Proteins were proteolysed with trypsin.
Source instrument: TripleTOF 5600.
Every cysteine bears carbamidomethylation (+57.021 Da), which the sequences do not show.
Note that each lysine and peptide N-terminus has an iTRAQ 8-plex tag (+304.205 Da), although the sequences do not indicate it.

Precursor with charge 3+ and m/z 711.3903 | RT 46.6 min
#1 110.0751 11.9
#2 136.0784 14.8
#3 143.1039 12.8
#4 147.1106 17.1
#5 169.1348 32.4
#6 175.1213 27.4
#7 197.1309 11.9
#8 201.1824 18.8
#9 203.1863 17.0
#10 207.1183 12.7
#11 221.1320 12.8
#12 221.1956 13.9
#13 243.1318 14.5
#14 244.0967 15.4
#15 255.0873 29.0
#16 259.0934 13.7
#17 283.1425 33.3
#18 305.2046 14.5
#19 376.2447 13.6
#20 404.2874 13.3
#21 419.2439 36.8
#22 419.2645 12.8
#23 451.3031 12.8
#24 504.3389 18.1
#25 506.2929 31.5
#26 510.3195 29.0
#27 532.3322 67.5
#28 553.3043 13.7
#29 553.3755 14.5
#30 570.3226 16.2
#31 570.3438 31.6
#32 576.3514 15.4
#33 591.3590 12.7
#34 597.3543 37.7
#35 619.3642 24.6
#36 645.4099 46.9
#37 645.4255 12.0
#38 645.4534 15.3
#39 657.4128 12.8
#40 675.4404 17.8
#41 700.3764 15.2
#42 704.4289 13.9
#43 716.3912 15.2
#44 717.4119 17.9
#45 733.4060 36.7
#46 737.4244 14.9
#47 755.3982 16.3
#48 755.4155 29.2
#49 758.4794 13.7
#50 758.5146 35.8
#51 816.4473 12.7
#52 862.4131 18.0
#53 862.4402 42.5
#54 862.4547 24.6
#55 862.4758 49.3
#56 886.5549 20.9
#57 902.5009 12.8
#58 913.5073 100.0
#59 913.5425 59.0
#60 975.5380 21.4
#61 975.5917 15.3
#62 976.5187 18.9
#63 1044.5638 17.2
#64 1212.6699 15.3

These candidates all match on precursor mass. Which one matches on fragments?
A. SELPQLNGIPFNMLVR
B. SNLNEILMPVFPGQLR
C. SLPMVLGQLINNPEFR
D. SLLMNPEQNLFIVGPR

B fits best.

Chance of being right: 0.99
Peak annotations:
| m/z | ion |
|---|---|
| 913.5425 | y8+ |
| 733.4060 | b4+ |
| 283.1425 | internal PGQ |
| 570.3438 | y5+ |
| 506.2929 | b2+ |
| 175.1213 | y1+ |
| 862.4547 | b5+ |
| 619.3642 | b3+ |
| 975.5380 | b6+ |
| 717.4119 | y6+ |
| 1044.5638 | y9+ |
| 700.3764 | y6-NH3+ |
| 716.3912 | b4-NH3+ |
| 553.3043 | y5-NH3+ |